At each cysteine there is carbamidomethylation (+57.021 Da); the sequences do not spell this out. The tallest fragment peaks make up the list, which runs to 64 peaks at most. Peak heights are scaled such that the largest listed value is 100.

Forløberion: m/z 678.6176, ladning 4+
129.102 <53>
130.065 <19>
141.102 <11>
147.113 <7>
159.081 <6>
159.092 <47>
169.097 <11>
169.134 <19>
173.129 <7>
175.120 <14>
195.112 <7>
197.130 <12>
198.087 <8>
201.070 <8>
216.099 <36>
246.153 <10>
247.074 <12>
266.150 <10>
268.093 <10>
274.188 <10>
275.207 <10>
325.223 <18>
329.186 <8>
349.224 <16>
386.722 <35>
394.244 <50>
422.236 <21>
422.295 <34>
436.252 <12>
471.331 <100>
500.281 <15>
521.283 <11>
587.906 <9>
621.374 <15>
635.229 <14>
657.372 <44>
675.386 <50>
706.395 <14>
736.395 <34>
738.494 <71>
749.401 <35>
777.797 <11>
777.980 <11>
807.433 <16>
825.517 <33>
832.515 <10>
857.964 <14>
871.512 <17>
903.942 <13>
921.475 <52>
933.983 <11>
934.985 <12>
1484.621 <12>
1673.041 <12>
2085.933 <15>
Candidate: KPPAPPSPVQSQSPSTNWSPAVPVKK - 0.99
Formula: C123H195N33O36
Monoisotopic mass: 2710.4442 Da
Error: -1.1 ppm
Explained intensity: 63%
Cleavages seen: 13 of 25
Taxon: Homo sapiens
Neutral mass: 2710.441 Da
Ions assigned:
- y4, 471.33
- y7, 738.49
- y1-H2O, 129.10
- b7, 675.39
- b4, 394.24
- W immonium, 159.09
- y12 2+, 657.37
- internal-QS, 216.10
- b8 2+, 386.72
- y14 2+, 749.40
- y8, 825.52
- internal-PV-CO, 169.13
- internal-PVK, 325.22
- b9, 871.51
- b10 2+, 500.28
- b18-H2O 2+, 934.99
- internal-PV, 197.13
- b9 2+, 436.25
- internal-PA, 169.10
- internal-PA-CO, 141.10
- y2, 275.21
- internal-PPA, 266.15
- b5 2+, 246.15
- b7-H2O 2+, 329.19
- internal-QS-H2O, 198.09
- internal-PP, 195.11
- y1, 147.11

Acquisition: This sample is of Homo sapiens origin. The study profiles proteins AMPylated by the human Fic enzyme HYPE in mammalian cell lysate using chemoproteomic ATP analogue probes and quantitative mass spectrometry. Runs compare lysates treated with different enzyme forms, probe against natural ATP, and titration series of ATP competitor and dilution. Recorded for this sample: method: LC-MS/MS Q Exactive. Protein digestion was performed with trypsin. Frag. method: HCD.